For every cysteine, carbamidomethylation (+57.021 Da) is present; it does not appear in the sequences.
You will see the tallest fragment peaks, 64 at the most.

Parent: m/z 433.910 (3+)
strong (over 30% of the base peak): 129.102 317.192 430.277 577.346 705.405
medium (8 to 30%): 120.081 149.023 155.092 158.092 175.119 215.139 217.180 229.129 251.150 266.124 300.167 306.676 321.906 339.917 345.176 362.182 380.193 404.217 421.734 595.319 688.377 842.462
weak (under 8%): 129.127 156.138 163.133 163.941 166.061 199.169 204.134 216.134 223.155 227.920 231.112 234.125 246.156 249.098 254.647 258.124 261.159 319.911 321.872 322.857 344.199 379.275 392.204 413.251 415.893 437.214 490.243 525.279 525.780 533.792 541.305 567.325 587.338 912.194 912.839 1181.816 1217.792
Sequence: SKELHQFLAAR (confident, 98%)
Chemical formula: C58H94N18O16 | Monoisotopic mass: 1298.7095 Da | Bonds covered: 9 of 10 | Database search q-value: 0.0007 | Residues whose order the peaks leave open: S1-K2
Peaks accounted for: 120.081: F immonium | 158.092: y1-NH3 | 175.119: y1 | 216.134: b2 | 223.155: internal LH-CO | 229.129: y2-NH3 | 246.156: y2 | 251.150: internal LH | 261.159: internal FL | 266.124: internal HQ | 300.167: y3-NH3 | 317.192: y3 | 345.176: b3 | 362.182: internal ELH-H2O | 380.193: internal ELH | 413.251: y4-NH3 | 421.734: y7 2+ | 430.277: y4 | 533.792: y9-H2O 2+ | 567.325: a5 | 577.346: y5 | 595.319: b5 | 688.377: y6-NH3 | 705.405: y6 | 842.462: y7

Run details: Enzymatic digestion was performed using trypsin. Instrument: Orbitrap Fusion.